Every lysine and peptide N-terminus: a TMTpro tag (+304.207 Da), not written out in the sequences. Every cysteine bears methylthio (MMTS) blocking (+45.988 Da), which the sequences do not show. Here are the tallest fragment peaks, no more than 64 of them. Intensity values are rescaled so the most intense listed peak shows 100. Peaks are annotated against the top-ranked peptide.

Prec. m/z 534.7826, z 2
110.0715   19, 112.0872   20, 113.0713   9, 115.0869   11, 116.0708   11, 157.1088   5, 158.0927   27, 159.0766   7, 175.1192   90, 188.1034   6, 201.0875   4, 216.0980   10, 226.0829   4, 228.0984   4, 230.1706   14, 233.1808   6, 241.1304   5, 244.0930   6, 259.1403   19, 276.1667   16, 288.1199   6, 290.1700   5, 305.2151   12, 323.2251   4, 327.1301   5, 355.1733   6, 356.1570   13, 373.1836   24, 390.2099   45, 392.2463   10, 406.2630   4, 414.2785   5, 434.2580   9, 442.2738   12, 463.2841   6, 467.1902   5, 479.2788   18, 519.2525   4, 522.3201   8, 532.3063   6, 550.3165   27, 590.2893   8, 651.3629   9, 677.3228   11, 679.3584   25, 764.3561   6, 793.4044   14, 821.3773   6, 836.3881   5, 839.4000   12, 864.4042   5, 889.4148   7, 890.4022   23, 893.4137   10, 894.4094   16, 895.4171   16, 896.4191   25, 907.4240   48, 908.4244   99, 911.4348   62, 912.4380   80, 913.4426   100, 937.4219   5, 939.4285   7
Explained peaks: 175.1192 y1 +R, 276.1667 y2 +T, 390.2099 y3 +N, 519.2525 y4 +E, 590.2893 y5 +A, 677.3228 y6 +S, 392.2463 b1 +S, 479.2788 b2 +S, 550.3165 b3 +A, 679.3584 b4 +E, 793.4044 b5 +N, 157.1088 y1-18, 158.0927 y1-17, 259.1403 y2-17, 373.1836 y3-17, 532.3063 b3-18, 522.3201 a3, 651.3629 a4, 288.1199 int. SAE, 112.0872 immonium R-17, 305.2151 tag ion
Interpretation: SSAENTR (confident)
Modified residues: only the fixed ones | Calculated monoisotopic mass: 1067.5532 Da | Explained intensity: 36% | Bond coverage: 6 of 6 | Protein: Lamina-associated polypeptide 2, isoform alpha (TMPO, P42166) | Location: 167-173

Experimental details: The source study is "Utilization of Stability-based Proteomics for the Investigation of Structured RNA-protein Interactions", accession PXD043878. Biological source: Homo sapiens. Proteolytic enzyme: trypsin. The peptide ions were fragmented by HCD; the mass spectrometer was Orbitrap Exploris 480.